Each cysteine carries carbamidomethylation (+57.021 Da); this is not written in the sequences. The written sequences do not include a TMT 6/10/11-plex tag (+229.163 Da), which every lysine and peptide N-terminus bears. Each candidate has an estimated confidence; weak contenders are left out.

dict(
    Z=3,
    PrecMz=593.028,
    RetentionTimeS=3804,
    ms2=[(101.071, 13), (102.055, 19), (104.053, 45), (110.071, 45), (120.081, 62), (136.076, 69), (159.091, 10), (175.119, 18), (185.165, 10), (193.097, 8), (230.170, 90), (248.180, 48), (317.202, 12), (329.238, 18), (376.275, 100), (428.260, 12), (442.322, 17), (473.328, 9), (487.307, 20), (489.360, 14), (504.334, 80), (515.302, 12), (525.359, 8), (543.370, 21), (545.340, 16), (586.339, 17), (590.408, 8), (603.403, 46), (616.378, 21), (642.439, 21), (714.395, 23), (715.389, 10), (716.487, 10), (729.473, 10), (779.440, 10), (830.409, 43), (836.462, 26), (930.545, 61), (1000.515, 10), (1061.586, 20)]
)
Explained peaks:
ion	m/z
imm Q	101.071
imm M	104.053
tag ion	230.170
b1	329.238
y1	376.275
b2	442.322
y2-NH3	487.307
y2	504.334
b3-H2O	525.359
b3	543.370
y3	603.403
b4	642.439
y4	716.487
b5	729.473
b8	930.545
b9	1061.586
Peptide call: VITVSSGGMLVQK
Conf.: 99%
Monoisotopic mass: 1776.0585 Da
Bond coverage: 10 of 12
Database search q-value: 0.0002
Order not shown by the fragments: S6-G8

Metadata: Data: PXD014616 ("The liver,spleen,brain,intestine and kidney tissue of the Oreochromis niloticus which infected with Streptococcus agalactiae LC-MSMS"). The sample material stems from Oreochromis niloticus niloticus. The sample: fraction: 10. Protease for the digest: trypsin. Which instrument and fragmentation? Q Exactive and HCD.